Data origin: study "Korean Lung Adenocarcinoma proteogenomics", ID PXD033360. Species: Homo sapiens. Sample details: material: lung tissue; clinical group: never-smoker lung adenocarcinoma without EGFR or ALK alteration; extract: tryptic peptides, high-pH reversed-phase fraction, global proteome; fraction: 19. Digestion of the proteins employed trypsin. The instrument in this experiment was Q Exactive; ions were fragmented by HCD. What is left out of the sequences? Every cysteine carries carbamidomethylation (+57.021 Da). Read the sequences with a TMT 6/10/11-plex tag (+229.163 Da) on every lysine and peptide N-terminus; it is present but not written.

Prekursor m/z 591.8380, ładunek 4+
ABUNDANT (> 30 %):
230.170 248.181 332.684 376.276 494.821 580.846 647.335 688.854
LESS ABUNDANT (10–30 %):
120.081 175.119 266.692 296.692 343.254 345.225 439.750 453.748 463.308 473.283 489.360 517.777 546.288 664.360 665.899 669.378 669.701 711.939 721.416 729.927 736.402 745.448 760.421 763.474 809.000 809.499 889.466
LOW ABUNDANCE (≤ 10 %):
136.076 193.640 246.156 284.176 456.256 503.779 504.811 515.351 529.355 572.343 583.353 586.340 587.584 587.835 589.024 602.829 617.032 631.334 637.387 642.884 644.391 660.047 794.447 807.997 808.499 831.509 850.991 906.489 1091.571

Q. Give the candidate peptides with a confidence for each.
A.
1. RYDLEQGLGDLLTERK: 0.99

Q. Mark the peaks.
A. 136.08 Imm-Y | 193.64 b1(2+) | 230.17 intact tag | 266.69 y2(2+) | 332.68 b3(2+) | 376.28 y1 | 453.75 b5(2+) | 494.82 y6(2+) | 515.35 y2-NH3 | 517.78 b6(2+) | 546.29 b7(2+) | 580.85 y8(2+) | 587.58 precursor-NH3(4+) | 587.84 precursor-NH3(4+) M+1 | 602.83 b8(2+) | 637.39 y9(2+) | 644.39 y3-NH3 | 647.34 b3-NH3 | 664.36 b3 | 665.90 y10(2+) | 688.85 b10(2+) | 721.42 y11-NH3(2+) | 729.93 y11(2+) | 745.45 y4-NH3 | 760.42 b4-NH3 | 794.45 y12(2+) | 850.99 y13(2+) | 889.47 b5-NH3 | 906.49 b5 | 1091.57 b7